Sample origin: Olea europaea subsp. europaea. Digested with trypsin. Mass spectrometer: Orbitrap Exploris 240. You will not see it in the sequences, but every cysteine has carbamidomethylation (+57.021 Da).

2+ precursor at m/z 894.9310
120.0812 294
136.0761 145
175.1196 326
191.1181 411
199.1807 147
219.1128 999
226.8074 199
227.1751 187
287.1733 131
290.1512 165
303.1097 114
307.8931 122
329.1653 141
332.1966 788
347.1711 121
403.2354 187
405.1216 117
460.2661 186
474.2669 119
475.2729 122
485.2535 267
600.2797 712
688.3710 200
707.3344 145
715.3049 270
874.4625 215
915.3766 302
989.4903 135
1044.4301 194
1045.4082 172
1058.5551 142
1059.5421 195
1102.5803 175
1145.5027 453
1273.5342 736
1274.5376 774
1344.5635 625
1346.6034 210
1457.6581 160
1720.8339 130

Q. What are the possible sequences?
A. AFIIAGATEAEN(+0.98)DFYR
P(correct): 0.99
Also possible: none found

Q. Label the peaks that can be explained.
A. 175.1196 [y(1) +R]; 485.2535 [y(3) +FY]; 600.2797 [y(4) +D]; 715.3049 [y(5) +N(+0.98)]; 915.3766 [y(7) +AE]; 1044.4301 [y(8) +E]; 1273.5342 [y(11) +GAT]; 1344.5635 [y(12) +A]; 1457.6581 [y(13) +I]; 219.1128 [b(2) +AF]; 332.1966 [b(3) +I]; 874.4625 [b(9)]; 191.1181 [a(2)]; 199.1807 [internal-II-CO]; 227.1751 [internal-II]; 120.0812 [F immonium]; 136.0761 [Y immonium]; 1274.5376 [y(11) isotope]